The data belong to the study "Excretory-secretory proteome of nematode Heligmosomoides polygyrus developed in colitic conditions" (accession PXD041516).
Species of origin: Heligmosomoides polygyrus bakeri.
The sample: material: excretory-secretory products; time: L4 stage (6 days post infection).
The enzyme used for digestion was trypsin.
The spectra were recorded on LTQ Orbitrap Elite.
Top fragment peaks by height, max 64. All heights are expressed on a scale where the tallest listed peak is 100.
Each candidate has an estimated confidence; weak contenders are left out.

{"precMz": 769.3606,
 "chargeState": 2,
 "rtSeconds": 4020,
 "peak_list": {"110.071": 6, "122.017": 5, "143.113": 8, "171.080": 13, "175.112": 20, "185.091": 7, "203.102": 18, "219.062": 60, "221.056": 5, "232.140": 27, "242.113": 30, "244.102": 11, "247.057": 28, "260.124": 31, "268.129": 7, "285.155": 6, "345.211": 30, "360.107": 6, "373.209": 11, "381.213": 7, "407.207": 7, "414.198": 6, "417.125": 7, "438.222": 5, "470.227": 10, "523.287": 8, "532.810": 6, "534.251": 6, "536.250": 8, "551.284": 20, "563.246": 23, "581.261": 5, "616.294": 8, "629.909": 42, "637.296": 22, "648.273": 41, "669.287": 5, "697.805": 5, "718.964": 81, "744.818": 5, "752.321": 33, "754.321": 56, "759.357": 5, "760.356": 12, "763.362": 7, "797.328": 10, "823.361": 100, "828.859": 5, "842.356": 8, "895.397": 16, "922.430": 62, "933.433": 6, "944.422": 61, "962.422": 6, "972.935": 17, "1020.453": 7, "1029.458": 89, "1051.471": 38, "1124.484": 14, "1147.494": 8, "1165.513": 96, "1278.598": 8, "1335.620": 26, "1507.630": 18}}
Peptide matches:
1. TTGINEVADTETMR (very high)
Molecular formula: C61H104N18O26S; Calculated mass: 1536.7090 Da; Mass error: -1.5 ppm; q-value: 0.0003; Protein: Intermediate filament protein A (HPBE_LOCUS11501, A0A3P8CL22); Residues: 434-447; Species: Heligmosomoides polygyrus; Measured neutral mass: 1536.707 Da
Fragment matches: 185.09 (b2-H2O); 203.10 (b2); 242.11 (b3-H2O); 260.12 (b3); 285.16 (int(GIN)); 345.21 (a4); 373.21 (b4); 407.21 (y3); 414.20 (int(GINE)); 470.23 (b5-NH3); 536.25 (y4); 616.29 (b6); 637.30 (y5); 752.32 (y6); 760.36 (p-H2O^2); 823.36 (y7); 922.43 (y8); 1051.47 (y9); 1147.49 (y10-H2O); 1165.51 (y10); 1278.60 (y11); 1335.62 (y12)